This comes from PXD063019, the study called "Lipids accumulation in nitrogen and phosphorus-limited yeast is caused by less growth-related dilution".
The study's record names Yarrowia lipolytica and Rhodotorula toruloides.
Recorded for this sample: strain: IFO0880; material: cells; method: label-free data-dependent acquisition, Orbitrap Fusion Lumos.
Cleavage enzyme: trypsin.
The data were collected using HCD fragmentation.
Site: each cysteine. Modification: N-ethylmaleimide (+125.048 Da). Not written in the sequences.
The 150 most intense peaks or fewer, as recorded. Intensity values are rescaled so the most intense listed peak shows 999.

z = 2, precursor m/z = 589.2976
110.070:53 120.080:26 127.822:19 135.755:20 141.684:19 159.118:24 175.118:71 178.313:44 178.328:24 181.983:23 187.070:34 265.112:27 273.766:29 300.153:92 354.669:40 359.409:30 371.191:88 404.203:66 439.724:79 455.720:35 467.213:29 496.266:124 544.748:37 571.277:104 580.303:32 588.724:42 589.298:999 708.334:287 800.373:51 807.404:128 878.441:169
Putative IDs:
* GEIAVHQMHR | 99%
Modified residues: none
Chemical formula: C49H80N18O14S
Calculated mass: 1176.5822 Da
Intensity explained: 82%
Bonds covered: 6 of 9
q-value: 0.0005
Order taken from the database: G1-E2, Q7-H9
Peaks accounted for:
175.118  y1
571.277  y4
708.334  y5
354.669  y5²⁺
807.404  y6
404.203  y6²⁺
878.441  y7
439.724  y7²⁺
496.266  y8²⁺
187.070  b2
300.153  b3
371.191  b4
589.298  precursor²⁺
110.070  H immonium